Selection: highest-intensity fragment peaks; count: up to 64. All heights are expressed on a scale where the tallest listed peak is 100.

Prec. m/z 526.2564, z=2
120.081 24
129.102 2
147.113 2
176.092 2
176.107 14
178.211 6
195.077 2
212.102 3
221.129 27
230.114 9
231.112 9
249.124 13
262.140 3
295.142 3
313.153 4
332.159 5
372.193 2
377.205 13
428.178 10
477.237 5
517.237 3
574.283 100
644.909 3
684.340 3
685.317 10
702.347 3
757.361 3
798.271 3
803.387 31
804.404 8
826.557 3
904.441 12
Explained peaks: 147.11 [y1 +K], 262.14 [y2 +D], 477.24 [y4 +SQ], 574.28 [y5 +P], 702.35 [y6 +Q], 803.39 [y7 +T], 904.44 [y8 +T], 249.12 [b2 +FT], 129.10 [y1-H2O], 372.19 [y3-H2O], 230.11 [y4-H2O^2], 684.34 [y6-H2O], 685.32 [y6-NH3], 231.11 [b2-H2O], 332.16 [b3-H2O], 221.13 [a2], 295.14 [int. QPS-H2O], 313.15 [int. QPS], 428.18 [int. PSQD], 120.08 [Imm-F]
Assignment: FTTQPSQDK
Confidence: very high
Elemental formula: C45H70N12O17
Precursor mass error: +0.1 ppm
Explained intensity: 82%
Precursor neutral mass: 1050.498 Da
Order not shown by the fragments: S6-Q7

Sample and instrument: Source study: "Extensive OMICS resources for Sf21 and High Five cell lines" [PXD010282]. The study's record names Spodoptera frugiperda and Trichoplusia ni. The sample: strain: High Five; material: cells; extract: tryptic peptides, high pH reversed-phase prefractionated; method: MaxQuant Andromeda peak list, HCD FTMS. Proteolysis was carried out with trypsin. The peak lists were processed by MaxQuant, which moves fragments of known charge to their 1+ m/z.